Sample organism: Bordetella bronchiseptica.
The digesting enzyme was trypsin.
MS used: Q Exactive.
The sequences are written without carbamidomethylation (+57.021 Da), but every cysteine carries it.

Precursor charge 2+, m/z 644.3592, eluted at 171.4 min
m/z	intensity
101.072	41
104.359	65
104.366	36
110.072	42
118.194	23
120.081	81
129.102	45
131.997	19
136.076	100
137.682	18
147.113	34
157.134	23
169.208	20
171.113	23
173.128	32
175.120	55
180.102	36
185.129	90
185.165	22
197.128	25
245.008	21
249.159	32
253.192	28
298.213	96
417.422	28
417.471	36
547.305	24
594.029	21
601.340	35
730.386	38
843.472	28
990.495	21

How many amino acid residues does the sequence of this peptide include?
The peptide is 12 residues long.

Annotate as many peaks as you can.
y1 175.120
y6 601.340
y7 730.386
y8 843.472
y9 990.495
b2 185.129
b3 298.213
a2 157.134

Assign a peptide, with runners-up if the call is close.
IALM[+15.9949]LENALAGR (confidence 0.99)